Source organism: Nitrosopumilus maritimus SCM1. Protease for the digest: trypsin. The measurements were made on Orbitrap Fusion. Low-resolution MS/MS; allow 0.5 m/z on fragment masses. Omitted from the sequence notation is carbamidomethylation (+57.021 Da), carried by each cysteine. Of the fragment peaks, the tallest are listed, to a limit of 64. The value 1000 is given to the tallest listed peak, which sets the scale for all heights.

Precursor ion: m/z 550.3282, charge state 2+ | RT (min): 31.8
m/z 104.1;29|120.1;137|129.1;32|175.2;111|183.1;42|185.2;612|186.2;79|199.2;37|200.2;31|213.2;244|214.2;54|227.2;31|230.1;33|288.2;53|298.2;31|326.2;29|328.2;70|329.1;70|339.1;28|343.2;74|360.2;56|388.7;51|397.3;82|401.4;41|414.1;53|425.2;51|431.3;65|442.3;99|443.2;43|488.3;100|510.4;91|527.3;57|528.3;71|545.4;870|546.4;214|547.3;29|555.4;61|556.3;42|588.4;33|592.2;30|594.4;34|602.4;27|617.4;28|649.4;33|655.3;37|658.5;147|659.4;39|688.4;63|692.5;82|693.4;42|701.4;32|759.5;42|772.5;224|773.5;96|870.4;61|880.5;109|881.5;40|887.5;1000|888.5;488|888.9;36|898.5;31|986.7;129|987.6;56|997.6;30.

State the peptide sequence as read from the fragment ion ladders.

Charge 2+ and m/z 550.3282 put the neutral mass of the precursor at 1098.642 Da.

Stepping through the y ions from the C-terminus, beginning from water plus a proton (19.018):
y1 175.2: +156.2 = R
y2 288.2: +113.0 = L/I
y3 401.4: +113.2 = L/I
y4 488.3: +86.9 = S
y5 545.4: +57.1 = G
y6 658.5: +113.1 = L/I
y7 772.5: +114.0 = N
y8 887.5: +115.0 = D
y9 986.7: +99.2 = V
Gap from the last y ion to MH+: 112.9 = L/I

b series, read from the N-terminus, beginning at a proton (1.007):
b2 213.2: +212.2 = maybe D + P, or L/I + V; order not shown
b3 328.2: +115.0 = D
b4 442.3: +114.1 = N
b5 555.4: +113.1 = L/I

LVDNIGSILR, calculated mass 1098.640 Da, is the peptide that was matched. Telling L from I takes more than these masses.

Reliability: 0.99
Peak annotations:
mz,ion
887.5,y8
545.4,y5
185.2,a2
888.5,y8 isotope
213.2,b2
772.5,y7
546.4,y5 isotope
658.5,y6
986.7,y9
175.2,y1
488.3,y4
442.3,b4
773.5,y7 isotope
528.3,y5-NH3
328.2,b3
555.4,b5
870.4,y8-NH3
987.6,y9 isotope
288.2,y2
425.2,b4-NH3
401.4,y3
659.4,y6 isotope
594.4,b6-H2O